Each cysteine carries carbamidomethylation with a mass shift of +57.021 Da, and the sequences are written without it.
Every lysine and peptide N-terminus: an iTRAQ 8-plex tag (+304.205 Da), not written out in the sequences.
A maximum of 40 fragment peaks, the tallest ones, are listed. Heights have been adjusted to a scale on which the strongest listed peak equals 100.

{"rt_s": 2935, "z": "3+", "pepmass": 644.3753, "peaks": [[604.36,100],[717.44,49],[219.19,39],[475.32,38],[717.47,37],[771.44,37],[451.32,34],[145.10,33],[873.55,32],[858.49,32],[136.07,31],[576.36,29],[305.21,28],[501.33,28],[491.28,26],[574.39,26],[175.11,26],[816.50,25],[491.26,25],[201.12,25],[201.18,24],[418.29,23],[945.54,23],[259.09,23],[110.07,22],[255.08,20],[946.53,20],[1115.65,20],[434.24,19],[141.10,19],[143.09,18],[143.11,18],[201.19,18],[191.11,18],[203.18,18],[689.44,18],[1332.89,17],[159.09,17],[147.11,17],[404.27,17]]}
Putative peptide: EGLLVGISSGAAAAAAIR - 90%
Formula: C77[13C]7H147N24[15N]O26; Theoretical neutral mass: 1930.1154 Da; Precursor mass error: -5.9 ppm; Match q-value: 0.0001; Observed mass: 1930.104 Da; Residues the ladder does not order: E1-G2, V5-G6, I7-S8, G10-R18
Annotated peaks: 491.28 [b2], 576.36 [a3], 604.36 [b3], 717.44 [b4], 771.44 [y9], 858.49 [y10], 873.55 [b6]

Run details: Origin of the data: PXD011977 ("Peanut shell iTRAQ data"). Sample organism: Arachis hypogaea. Sample details: run type: fraction series; material: shell; extract: high-pH reversed-phase peptide fraction; itraq channels: mixed treatment conditions. Cleavage enzyme: trypsin. For these measurements the instrument was TripleTOF 5600.